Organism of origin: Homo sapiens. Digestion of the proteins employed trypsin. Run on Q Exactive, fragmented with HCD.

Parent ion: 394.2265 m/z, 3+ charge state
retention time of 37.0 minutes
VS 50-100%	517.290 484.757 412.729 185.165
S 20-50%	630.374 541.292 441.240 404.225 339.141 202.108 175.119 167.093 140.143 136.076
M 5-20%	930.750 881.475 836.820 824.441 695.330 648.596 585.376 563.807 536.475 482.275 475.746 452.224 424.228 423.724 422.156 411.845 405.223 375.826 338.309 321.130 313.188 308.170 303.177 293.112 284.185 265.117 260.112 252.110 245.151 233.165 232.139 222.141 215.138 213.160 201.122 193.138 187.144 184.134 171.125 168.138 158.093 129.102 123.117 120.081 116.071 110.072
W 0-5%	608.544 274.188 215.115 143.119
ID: VISGH[+57.0215]LGWVR (90%)
Theoretical neutral mass: 1179.6513 Da
Error: +5.4 ppm
Share of listed intensity explained: 48%
Protein: Pleiotropic regulator 1 (PLRG1, O43660)
Protein positions: 199-208
Precursor neutral mass: 1179.658 Da
Residues whose order the peaks leave open: G7-W8
Peak assignments:
- 175.12: y1
- 274.19: y2
- 517.29: y4
- 630.37: y5
- 412.73: y6++
- 881.48: y7
- 441.24: y7++
- 484.76: y8++
- 541.29: y9++
- 213.16: b2
- 158.09: y1-NH3
- 475.75: y8-H2O++
- 185.17: a2
- 201.12: internal-IS
- 252.11: internal-GH[+57.0215]
- 308.17: internal-H[+57.0215]L
- 321.13: internal-SGH[+57.0215]-H2O
- 339.14: internal-SGH[+57.0215]
- 452.22: internal-ISGH[+57.0215]
- 110.07: imm H